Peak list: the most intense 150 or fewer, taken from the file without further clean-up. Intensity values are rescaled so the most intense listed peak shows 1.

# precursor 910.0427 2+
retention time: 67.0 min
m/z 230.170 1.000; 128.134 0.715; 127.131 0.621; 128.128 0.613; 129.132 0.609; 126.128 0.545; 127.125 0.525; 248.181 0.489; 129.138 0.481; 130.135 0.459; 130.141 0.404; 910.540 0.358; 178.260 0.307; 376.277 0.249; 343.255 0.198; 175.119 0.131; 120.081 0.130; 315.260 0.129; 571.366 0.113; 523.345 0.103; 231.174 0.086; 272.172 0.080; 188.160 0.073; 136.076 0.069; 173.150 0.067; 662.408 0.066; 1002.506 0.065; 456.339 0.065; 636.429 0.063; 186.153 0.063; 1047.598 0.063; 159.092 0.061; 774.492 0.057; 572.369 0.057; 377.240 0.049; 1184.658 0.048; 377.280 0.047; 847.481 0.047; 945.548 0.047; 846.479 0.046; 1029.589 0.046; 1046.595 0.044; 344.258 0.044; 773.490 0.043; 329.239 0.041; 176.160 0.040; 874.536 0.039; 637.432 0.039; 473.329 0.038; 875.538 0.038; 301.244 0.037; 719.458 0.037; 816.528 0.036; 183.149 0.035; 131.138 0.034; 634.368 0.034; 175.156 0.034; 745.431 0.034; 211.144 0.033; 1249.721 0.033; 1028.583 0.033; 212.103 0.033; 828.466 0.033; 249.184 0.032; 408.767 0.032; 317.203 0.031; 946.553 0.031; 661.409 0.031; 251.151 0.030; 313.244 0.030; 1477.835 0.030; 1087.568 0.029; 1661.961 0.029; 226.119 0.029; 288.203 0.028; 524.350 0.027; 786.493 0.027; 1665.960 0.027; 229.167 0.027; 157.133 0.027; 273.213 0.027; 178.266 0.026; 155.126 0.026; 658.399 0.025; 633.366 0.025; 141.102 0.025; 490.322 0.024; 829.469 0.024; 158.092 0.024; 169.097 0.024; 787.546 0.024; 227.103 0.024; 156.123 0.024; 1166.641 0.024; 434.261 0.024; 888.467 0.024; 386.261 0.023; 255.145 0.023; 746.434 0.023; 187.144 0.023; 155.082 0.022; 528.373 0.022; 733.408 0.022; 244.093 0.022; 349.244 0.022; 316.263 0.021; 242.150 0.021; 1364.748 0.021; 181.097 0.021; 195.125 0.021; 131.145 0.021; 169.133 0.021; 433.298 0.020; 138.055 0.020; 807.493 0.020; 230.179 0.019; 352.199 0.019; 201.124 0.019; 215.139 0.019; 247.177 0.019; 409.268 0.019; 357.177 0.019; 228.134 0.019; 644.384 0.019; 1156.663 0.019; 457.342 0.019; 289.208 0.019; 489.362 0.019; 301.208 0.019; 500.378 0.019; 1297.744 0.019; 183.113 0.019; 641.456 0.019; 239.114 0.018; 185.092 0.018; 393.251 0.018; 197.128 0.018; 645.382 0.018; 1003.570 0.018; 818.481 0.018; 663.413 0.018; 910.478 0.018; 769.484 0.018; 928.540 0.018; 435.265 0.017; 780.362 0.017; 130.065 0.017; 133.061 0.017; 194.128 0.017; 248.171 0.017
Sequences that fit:
1. (tmt)-LLDSSTVTHLFK(tmt) - confident
Formula: C78[13C]8H141N17[15N]2O23
Explained intensity: 65%
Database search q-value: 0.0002
Order not shown by the fragments: none
Assignments: imm. F (120.081); reporter (126.128); reporter (127.125); reporter (127.131); reporter (128.128); reporter (128.134); reporter (129.132); reporter (129.138); reporter (130.135); reporter (130.141); reporter (131.138); reporter (131.145); tag ion (230.170); tag ion M+1 (231.174); a1 (315.260); a1 M+1 (316.263); b1 (343.255); b1 M+1 (344.258); THL internal (352.199); y1 (376.277); y1 M+1 (377.280); b2 (456.339); b2 M+1 (457.342); y2 (523.345); y2 M+1 (524.350); b3 (571.366); b3 M+1 (572.369); y3 (636.429); y3 M+1 (637.432); b4 (658.399); b5 (745.431); b5 M+1 (746.434); y4 (773.490); a6 (818.481); b6-H2O (828.466); b6-H2O M+1 (829.469); b6 (846.479); b6 M+1 (847.481); y5 (874.536); y5 M+1 (875.538); b7 (945.548); b7 M+1 (946.553); b8-H2O (1028.583); b8 (1046.595)

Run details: The sample was taken from Cricetulus griseus. Sample details: tmt channels: CHO-K1-IgG cells, CHL-YN-IgG cells, lung tissue (triplicates); fraction: 24. For digestion, trypsin was used. MS instrument: Orbitrap Fusion Lumos | fragmentation: HCD.